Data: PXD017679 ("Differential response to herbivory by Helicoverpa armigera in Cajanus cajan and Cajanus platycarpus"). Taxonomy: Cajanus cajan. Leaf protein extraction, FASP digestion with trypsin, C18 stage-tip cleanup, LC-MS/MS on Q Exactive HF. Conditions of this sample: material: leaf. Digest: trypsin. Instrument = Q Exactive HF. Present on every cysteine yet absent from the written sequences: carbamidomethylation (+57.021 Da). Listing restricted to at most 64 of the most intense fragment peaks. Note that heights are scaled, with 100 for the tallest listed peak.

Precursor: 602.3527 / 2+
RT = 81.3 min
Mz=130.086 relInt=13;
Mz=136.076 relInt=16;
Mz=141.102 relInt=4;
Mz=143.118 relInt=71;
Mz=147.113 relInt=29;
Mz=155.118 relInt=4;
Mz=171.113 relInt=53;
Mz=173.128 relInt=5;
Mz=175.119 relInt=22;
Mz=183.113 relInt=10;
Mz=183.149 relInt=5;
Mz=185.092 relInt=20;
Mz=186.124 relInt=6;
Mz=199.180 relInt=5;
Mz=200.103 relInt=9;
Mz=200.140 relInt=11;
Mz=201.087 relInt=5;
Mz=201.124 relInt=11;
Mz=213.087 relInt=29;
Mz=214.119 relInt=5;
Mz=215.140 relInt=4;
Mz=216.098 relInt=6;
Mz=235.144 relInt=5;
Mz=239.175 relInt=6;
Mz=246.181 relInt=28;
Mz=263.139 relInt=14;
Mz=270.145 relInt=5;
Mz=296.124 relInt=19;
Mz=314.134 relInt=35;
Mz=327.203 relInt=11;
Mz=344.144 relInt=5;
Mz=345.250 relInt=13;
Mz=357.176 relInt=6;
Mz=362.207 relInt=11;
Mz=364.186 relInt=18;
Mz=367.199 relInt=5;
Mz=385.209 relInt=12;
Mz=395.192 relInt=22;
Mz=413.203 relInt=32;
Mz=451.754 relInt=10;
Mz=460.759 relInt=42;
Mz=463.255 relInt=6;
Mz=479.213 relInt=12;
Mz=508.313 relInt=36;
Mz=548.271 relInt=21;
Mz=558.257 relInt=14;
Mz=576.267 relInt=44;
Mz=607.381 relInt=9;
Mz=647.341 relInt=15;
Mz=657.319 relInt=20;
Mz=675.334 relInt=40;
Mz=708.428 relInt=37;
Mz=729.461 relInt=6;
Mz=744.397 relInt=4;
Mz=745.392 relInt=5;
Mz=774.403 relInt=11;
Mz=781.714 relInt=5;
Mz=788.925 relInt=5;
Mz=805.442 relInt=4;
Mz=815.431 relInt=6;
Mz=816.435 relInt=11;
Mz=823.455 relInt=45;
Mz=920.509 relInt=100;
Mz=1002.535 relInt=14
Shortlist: {"GLLPDTVYVVK": "high, 99%"}
Calculated mass: 1202.6911 Da | Share of listed intensity explained: 74% | Bond coverage: 9 of 10 | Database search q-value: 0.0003 | Taxon: Cajanus cajan
Fragment ions:
Mz=130.086 relInt=13 annotation=y1-NH3;
Mz=136.076 relInt=16 annotation=immonium Y;
Mz=141.102 relInt=4 annotation=?;
Mz=143.118 relInt=71 annotation=a2;
Mz=147.113 relInt=29 annotation=y1;
Mz=155.118 relInt=4 annotation=?;
Mz=171.113 relInt=53 annotation=b2;
Mz=173.128 relInt=5 annotation=internal-TV-CO;
Mz=175.119 relInt=22 annotation=?;
Mz=183.113 relInt=10 annotation=internal-TV-H2O;
Mz=183.149 relInt=5 annotation=?;
Mz=185.092 relInt=20 annotation=internal-PD-CO;
Mz=186.124 relInt=6 annotation=?;
Mz=199.180 relInt=5 annotation=?;
Mz=200.103 relInt=9 annotation=?;
Mz=200.140 relInt=11 annotation=?;
Mz=201.087 relInt=5 annotation=?;
Mz=201.124 relInt=11 annotation=internal-TV;
Mz=213.087 relInt=29 annotation=internal-PD;
Mz=214.119 relInt=5 annotation=?;
Mz=215.140 relInt=4 annotation=?;
Mz=216.098 relInt=6 annotation=?;
Mz=235.144 relInt=5 annotation=internal-VY-CO;
Mz=239.175 relInt=6 annotation=?;
Mz=246.181 relInt=28 annotation=y2;
Mz=263.139 relInt=14 annotation=internal-VY;
Mz=270.145 relInt=5 annotation=?;
Mz=296.124 relInt=19 annotation=internal-PDT-H2O;
Mz=314.134 relInt=35 annotation=internal-PDT;
Mz=327.203 relInt=11 annotation=?;
Mz=344.144 relInt=5 annotation=?;
Mz=345.250 relInt=13 annotation=y3;
Mz=357.176 relInt=6 annotation=?;
Mz=362.207 relInt=11 annotation=internal-VYV;
Mz=364.186 relInt=18 annotation=internal-TVY;
Mz=367.199 relInt=5 annotation=?;
Mz=385.209 relInt=12 annotation=?;
Mz=395.192 relInt=22 annotation=?;
Mz=413.203 relInt=32 annotation=internal-PDTV;
Mz=451.754 relInt=10 annotation=y8-H2O++;
Mz=460.759 relInt=42 annotation=y8++;
Mz=463.255 relInt=6 annotation=internal-TVYV;
Mz=479.213 relInt=12 annotation=internal-DTVY;
Mz=508.313 relInt=36 annotation=y4;
Mz=548.271 relInt=21 annotation=?;
Mz=558.257 relInt=14 annotation=?;
Mz=576.267 relInt=44 annotation=internal-PDTVY;
Mz=607.381 relInt=9 annotation=y5;
Mz=647.341 relInt=15 annotation=?;
Mz=657.319 relInt=20 annotation=?;
Mz=675.334 relInt=40 annotation=internal-PDTVYV;
Mz=708.428 relInt=37 annotation=y6;
Mz=729.461 relInt=6 annotation=?;
Mz=744.397 relInt=4 annotation=?;
Mz=745.392 relInt=5 annotation=?;
Mz=774.403 relInt=11 annotation=?;
Mz=781.714 relInt=5 annotation=?;
Mz=788.925 relInt=5 annotation=?;
Mz=805.442 relInt=4 annotation=y7-H2O;
Mz=815.431 relInt=6 annotation=?;
Mz=816.435 relInt=11 annotation=?;
Mz=823.455 relInt=45 annotation=y7;
Mz=920.509 relInt=100 annotation=y8;
Mz=1002.535 relInt=14 annotation=?